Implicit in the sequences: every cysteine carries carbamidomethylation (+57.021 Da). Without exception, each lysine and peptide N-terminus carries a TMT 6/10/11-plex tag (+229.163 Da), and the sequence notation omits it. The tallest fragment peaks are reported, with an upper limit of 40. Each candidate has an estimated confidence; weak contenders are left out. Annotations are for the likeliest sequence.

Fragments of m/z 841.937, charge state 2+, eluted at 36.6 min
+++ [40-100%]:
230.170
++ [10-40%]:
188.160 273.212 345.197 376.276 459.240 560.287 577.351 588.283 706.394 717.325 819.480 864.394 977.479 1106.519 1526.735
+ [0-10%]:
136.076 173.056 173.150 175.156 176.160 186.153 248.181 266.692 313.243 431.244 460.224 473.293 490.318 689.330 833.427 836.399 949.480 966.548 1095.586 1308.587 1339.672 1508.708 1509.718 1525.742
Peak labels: 376.276 y1 +K, 490.318 y2 +N, 577.351 y3 +S, 706.394 y4 +E, 819.480 y5 +L, 966.548 y6 +F, 1095.586 y7 +E, 345.197 b1 +D, 459.240 b2 +N, 588.283 b3 +E, 717.325 b4 +E, 864.394 b5 +F, 977.479 b6 +L, 1106.519 b7 +E, 473.293 y2-NH3, 431.244 a2, 560.287 a3, 689.330 a4, 836.399 a5, 949.480 a6, 833.427 precursor-NH3²⁺, 230.170 intact tag
Likeliest peptide: DNEEFLESNK (prob. 0.99)
PTMs: only the fixed ones
Backbone bonds with an ion: 9 of 9
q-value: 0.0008
Protein: Ceruloplasmin (Cp, Q61147)
Location: 943-952
Residues the ladder does not order: none

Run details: Sample from Mus musculus. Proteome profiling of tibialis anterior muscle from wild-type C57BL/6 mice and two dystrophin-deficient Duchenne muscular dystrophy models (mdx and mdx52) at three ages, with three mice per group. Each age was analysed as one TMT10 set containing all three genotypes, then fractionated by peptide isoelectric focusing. Conditions of this sample: strain: C57BL/6 background; material: tibialis anterior muscle; health: mixed: healthy and Duchenne muscular dystrophy models; time: 80 weeks of age; multiplexed genotypes: wild type, mdx, mdx52 (3 mice each); fraction: IEF fraction 16. Proteins were digested with trypsin. Mass spectrometer Q Exactive, fragmentation HCD.